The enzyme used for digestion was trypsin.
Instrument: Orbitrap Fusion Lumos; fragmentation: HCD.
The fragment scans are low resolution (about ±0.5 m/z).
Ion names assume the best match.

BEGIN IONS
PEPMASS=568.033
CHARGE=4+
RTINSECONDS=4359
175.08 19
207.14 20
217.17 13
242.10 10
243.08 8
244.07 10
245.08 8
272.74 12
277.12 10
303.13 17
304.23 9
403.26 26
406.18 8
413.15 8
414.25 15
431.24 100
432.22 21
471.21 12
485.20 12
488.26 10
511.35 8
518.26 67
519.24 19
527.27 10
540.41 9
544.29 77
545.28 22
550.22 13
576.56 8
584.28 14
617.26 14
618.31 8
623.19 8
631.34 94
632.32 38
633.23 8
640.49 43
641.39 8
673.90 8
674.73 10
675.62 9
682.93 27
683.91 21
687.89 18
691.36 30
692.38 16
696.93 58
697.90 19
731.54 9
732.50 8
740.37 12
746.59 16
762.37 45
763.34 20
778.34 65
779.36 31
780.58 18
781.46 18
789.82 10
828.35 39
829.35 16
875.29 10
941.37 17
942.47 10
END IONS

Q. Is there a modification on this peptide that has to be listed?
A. No.

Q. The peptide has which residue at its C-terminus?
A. Arginine (R).

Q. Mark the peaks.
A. 431.24 [y3], 631.34 [b10-H2O²⁺], 544.29 [y4], 778.34 [y6], 696.93 [b11²⁺], 640.49 [b10²⁺], 779.36 [y6 M+1], 691.36 [y5], 545.28 [y4 M+1], 432.22 [y3 M+1], 175.08 [y1], 687.89 [b11-H2O²⁺], 303.13 [y2], 746.59 [b12²⁺], 692.38 [y5 M+1], 617.26 [b5], 217.17 [b2], 272.74 [y4²⁺], 789.82 [b13²⁺], 527.27 [y4-NH3 or b13³⁺], 488.26 [b4], 511.35 [b8²⁺]

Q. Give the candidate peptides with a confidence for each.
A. {"SERDEKEFEELVSFIQQR": 0.99}

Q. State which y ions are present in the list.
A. y1, y2, y3, y4, y5 and y6.

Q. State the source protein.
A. Titin (TTN, Q8WZ42), residues 9559 to 9576.

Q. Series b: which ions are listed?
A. b2, b4, b5, b8, b10, b11, b12 and b13.